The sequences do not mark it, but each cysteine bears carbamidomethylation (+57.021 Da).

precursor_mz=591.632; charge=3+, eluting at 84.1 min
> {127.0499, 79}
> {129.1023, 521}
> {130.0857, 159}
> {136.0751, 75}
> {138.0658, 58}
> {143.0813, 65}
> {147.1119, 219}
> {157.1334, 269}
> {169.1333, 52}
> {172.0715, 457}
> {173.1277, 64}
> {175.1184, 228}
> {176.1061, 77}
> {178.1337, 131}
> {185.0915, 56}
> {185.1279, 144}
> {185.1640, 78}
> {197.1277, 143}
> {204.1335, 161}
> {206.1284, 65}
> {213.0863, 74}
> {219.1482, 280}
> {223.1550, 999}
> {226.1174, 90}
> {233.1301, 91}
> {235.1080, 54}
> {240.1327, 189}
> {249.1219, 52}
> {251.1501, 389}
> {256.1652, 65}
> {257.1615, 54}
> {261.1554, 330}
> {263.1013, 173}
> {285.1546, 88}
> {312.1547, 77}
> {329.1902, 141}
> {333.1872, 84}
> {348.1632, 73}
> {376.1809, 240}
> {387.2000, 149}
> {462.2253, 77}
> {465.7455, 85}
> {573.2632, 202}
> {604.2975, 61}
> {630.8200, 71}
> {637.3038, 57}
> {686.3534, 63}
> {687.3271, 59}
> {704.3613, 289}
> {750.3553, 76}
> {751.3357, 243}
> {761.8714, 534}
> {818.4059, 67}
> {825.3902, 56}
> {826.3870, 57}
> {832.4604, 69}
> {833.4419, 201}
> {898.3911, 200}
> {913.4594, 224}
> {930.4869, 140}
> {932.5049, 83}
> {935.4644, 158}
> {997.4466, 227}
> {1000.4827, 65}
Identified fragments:
- 175.1184: y1
- 329.1902: y3
- 833.4419: y8
- 930.4869: y9
- 465.7455: y9++
- 630.8200: y13++
- 704.3613: y14++
- 761.8714: y15++
- 818.4059: y16++
- 251.1501: b2
- 913.4594: y9-NH3
- 1000.4827: y10-NH3
- 348.1632: b3-H2O
- 825.3902: b8-H2O
- 223.1550: a2
- 826.3870: b8-H2O 13C
Proposed peptides:
* HIDFATASPFGGSRPGR - confident, 99%
Mods: none | Bond coverage: 8 of 16 | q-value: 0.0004 | From protein: 40S ribosomal protein S9, putative (PBANKA_1234800, A0A509AQX0) | Protein positions: 155-171 | Order not fixed by the main ion series: A5-S8, F10-R14, P15-G16

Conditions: The protein sample was treated with trypsin for digestion. Measured on Q Exactive Plus.